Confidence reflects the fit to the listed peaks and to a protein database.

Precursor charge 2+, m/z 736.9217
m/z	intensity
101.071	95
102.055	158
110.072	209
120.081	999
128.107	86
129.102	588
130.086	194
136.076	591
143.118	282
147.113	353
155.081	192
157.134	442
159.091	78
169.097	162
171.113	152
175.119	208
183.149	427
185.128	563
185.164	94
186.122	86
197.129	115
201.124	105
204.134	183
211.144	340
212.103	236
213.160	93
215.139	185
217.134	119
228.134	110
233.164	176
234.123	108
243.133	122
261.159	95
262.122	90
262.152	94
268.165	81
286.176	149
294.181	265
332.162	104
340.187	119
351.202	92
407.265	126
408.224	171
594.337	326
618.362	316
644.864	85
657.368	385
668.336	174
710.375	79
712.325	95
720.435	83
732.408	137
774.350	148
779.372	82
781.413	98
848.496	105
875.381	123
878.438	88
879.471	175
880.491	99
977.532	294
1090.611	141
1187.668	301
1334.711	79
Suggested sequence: ALTPLEQAEILFK 99%
Mods: none | Formula: C69H113N15O20 | Monoisotopic mass: 1471.8286 Da | Precursor mass error: +0.1 ppm | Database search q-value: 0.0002 | Stretches of unproven order: A1-L2, A8-I10
Peak annotations: immonium Q = 101.071, immonium E = 102.055, immonium F = 120.081, y1-H2O = 129.102, y1-NH3 = 130.086, y1 = 147.113, a2 = 157.134, b2 = 185.128, b3-H2O = 268.165, b3 = 286.176, y2 = 294.181, int PLE = 340.187, y3 = 407.265, y10²⁺ = 594.337, y11²⁺ = 644.864, y6 = 720.435, y7 = 848.496, y8 = 977.532, y9 = 1090.611, y10 = 1187.668

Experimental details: The sample is from Nicotiana benthamiana. The sample: material: leaf GFP affinity capture eluate; extract: GFP-Trap pull-down, in-gel trypsin digest. The protease used was trypsin. MS/MS acquired on Q Exactive.